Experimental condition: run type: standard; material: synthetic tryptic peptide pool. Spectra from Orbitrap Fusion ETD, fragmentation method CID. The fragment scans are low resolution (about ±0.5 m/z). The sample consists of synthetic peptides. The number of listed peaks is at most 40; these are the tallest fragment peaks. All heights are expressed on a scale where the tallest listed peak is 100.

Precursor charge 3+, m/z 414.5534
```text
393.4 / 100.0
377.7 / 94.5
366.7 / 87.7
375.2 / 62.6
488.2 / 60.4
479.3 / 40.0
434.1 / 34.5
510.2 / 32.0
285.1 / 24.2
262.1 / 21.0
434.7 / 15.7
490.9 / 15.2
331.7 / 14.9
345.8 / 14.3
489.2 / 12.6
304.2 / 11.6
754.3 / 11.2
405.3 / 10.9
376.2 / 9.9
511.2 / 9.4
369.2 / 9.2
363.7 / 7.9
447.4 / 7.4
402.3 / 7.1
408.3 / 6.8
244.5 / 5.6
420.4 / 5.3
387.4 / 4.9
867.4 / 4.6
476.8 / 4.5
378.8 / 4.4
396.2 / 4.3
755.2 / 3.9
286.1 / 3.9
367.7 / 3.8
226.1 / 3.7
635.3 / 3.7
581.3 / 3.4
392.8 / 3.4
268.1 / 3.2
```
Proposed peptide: FHPQPM(+15.99)IISR - 0.99
Calculated monoisotopic mass: 1240.6387 Da | Mass error: -0.2 ppm | Intensity explained: 69% | Backbone bonds with an ion: 6 of 9 | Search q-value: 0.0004 | Neutral mass: 1240.638 Da
Fragment ions:
262.1: y2
285.1: b2
304.2: b5 2+
366.7: y6 2+
375.2: y3
376.2: y3 13C
377.7: b6 2+
434.1: b7 2+
479.3: y8 2+
488.2: y4
489.2: y4 13C
490.9: b8 2+
510.2: b4
511.2: b4 13C
635.3: y5
754.3: b6
755.2: b6 13C
867.4: b7